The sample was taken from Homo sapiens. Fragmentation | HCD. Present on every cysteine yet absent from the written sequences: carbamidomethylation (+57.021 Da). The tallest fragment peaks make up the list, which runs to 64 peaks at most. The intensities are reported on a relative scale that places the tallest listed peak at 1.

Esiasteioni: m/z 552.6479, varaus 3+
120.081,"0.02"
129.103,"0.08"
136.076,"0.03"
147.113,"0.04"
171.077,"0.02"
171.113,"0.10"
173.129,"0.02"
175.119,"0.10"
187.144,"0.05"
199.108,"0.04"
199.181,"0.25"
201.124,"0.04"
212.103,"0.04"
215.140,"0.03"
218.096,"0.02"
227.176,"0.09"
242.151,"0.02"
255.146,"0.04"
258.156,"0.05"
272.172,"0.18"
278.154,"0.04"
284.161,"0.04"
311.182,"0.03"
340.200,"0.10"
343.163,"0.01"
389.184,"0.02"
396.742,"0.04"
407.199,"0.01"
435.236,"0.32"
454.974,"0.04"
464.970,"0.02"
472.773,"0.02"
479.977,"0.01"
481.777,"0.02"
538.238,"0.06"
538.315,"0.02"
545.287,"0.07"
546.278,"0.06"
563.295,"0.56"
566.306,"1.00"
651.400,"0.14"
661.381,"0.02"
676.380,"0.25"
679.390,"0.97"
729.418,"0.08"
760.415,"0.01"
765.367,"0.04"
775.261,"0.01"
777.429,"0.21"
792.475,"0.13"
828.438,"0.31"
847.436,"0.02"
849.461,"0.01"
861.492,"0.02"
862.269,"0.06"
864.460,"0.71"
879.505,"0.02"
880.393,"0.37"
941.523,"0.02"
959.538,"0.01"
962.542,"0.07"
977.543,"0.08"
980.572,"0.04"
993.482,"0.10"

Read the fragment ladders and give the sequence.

The precursor m/z of 552.6479 at charge 3+ translates to a neutral mass of 1654.922 Da.

We read the y series from the C-terminus, starting from water plus a proton (19.018):
y1 175.119: +156.101 = R
y2 272.172: +97.053 = P
y3 435.236: +163.064 = Y
y4 563.295: +128.059 = Q
y5 676.380: +113.085 = L/I
y6 777.429: +101.049 = T
y7 864.460: +87.031 = S
y8 977.543: +113.083 = L/I
Subtract the last y ion from the whole peptide (MH+): 678.39 = residues left unassigned

b-ion series, N-terminus onward, starting at 1.007 (a proton):
b2 258.156: +257.149 = a gap consistent with E + K, or R + T
b ion 566.306: +308.150 = residues left unassigned
b ion 679.390: +113.084 = L/I
b ion 792.475: +113.085 = L/I
b ion 879.505: +87.030 = S

Combined: <gap 257.149><gap 308.150>LLSTLQYPR. These steps give only the mass of each gap. L stands for leucine or isoleucine, which have the same mass.

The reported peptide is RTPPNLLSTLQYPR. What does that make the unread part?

257.149 Da is RT, whose residues add up to 257.149.
308.150 Da is PPN, whose residues add up to 308.148.
Its calculated mass is 1654.915 Da, and the precursor gives 1654.922.

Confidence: near certain, 99%
Annotation:
566.306 b5+
679.390 b6+
864.460 y7+
563.295 y4+
435.236 y3+
676.380 y5+
199.181 internal LL-CO
777.429 y6+
272.172 y2+
651.400 a6+
792.475 b7+
171.113 internal TP-CO
175.119 y1+
340.200 b6++
227.176 internal LL
977.543 y8+
545.287 y4-H2O+
962.542 b9-H2O+
258.156 b2+
187.144 internal TL-CO
255.146 y2-NH3+
201.124 internal LS
212.103 internal PN
396.742 b7++
199.108 internal TP
136.076 imm(Y)
215.140 internal TL
879.505 b8+
861.492 b8-H2O+
847.436 y7-NH3+
481.777 b9-H2O++
173.129 internal LS-CO
389.184 internal QYP
242.151 internal LQ
661.381 b6-H2O+
538.315 b10-H2O++
959.538 y8-H2O+